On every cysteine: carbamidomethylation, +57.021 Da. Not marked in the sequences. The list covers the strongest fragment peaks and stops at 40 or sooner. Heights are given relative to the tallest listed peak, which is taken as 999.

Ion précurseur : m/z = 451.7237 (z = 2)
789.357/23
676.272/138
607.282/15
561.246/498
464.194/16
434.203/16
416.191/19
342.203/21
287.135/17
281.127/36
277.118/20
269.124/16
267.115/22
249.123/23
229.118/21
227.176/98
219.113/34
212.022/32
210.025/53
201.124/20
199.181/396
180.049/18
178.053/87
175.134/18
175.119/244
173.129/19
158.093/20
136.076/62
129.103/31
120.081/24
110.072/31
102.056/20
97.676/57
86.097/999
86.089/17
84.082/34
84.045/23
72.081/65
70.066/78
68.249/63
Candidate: LLDPCER
Assignment confidence: very high, 99%
Mods: only the fixed ones; Mass error: +0.1 ppm; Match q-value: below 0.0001; Neutral mass: 901.433 Da; Order taken from the database: C5-E6
Annotation:
  175.12 y(1)
  464.19 y(3)
  561.25 y(4)
  281.13 y(4)++
  676.27 y(5)
  789.36 y(6)
  227.18 b(2)
  342.20 b(3)
  158.09 y(1)-NH3
  287.14 y(2)-NH3
  199.18 a(2)
  201.12 internal LD-CO
  229.12 internal LD
  70.07 Imm-P
  84.05 Imm-E-H2O
  86.10 Imm-L/I
  102.06 Imm-E

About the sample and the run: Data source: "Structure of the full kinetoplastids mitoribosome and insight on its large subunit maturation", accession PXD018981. Species in the dataset: Leishmania tarentolae and Trypanosoma cruzi cruzi. Cleavage enzyme: trypsin. Instrument = Q Exactive; fragmentation = HCD.